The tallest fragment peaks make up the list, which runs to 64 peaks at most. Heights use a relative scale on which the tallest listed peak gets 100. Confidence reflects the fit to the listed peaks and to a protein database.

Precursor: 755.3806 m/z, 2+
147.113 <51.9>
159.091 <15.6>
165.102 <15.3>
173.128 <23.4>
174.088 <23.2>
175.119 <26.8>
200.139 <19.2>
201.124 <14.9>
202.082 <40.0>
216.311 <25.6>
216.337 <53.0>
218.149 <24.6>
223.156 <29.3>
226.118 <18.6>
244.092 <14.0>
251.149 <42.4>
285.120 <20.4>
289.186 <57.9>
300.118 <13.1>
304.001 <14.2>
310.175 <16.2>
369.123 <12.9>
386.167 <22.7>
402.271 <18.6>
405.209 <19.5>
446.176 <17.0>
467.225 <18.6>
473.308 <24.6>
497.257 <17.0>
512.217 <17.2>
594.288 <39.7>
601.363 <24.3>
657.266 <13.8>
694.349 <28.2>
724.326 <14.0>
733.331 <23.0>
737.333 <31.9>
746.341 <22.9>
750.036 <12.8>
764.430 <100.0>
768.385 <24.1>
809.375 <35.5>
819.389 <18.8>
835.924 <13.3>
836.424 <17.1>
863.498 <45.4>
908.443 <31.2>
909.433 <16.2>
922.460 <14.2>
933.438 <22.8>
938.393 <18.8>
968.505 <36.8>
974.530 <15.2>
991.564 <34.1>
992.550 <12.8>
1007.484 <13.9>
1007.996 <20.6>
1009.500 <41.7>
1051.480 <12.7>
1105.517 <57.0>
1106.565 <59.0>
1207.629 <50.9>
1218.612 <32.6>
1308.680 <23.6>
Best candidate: NSTTDQVYQAIAAK (high)
Mods: none
Molecular formula: C64H104N18O24
Calculated mass: 1508.7471 Da
Precursor mass error: -0.3 ppm
Bonds covered: 11 of 13
Measured neutral mass: 1508.747 Da
Order taken from the database: N1-S2, T4-D5
Explained peaks:
147.113 <51.9> y1
159.091 <15.6> unknown
165.102 <15.3> unknown
173.128 <23.4> unknown
174.088 <23.2> a2
175.119 <26.8> unknown
200.139 <19.2> y2-H2O
201.124 <14.9> y2-NH3
202.082 <40.0> b2
216.311 <25.6> unknown
216.337 <53.0> unknown
218.149 <24.6> y2
223.156 <29.3> unknown
226.118 <18.6> unknown
244.092 <14.0> unknown
251.149 <42.4> unknown
285.120 <20.4> b3-H2O
289.186 <57.9> y3
300.118 <13.1> unknown
304.001 <14.2> unknown
310.175 <16.2> unknown
369.123 <12.9> unknown
386.167 <22.7> b4-H2O
402.271 <18.6> y4
405.209 <19.5> unknown
446.176 <17.0> unknown
467.225 <18.6> unknown
473.308 <24.6> y5
497.257 <17.0> unknown
512.217 <17.2> unknown
594.288 <39.7> unknown
601.363 <24.3> y6
657.266 <13.8> unknown
694.349 <28.2> unknown
724.326 <14.0> unknown
733.331 <23.0> unknown
737.333 <31.9> unknown
746.341 <22.9> unknown
750.036 <12.8> unknown
764.430 <100.0> y7
768.385 <24.1> unknown
809.375 <35.5> unknown
819.389 <18.8> unknown
835.924 <13.3> unknown
836.424 <17.1> unknown
863.498 <45.4> y8
908.443 <31.2> unknown
909.433 <16.2> unknown
922.460 <14.2> unknown
933.438 <22.8> unknown
938.393 <18.8> unknown
968.505 <36.8> unknown
974.530 <15.2> y9-NH3
991.564 <34.1> y9
992.550 <12.8> unknown
1007.484 <13.9> unknown
1007.996 <20.6> unknown
1009.500 <41.7> unknown
1051.480 <12.7> unknown
1105.517 <57.0> unknown
1106.565 <59.0> unknown
1207.629 <50.9> y11
1218.612 <32.6> unknown
1308.680 <23.6> y12

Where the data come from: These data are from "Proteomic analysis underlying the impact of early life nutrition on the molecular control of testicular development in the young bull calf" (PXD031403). Taxonomy: Bos taurus. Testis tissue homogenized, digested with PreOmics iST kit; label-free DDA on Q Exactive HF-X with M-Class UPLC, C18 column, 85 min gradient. Recorded for this sample: material: testes parenchyma. The protease here was trypsin. Fragmentation | HCD.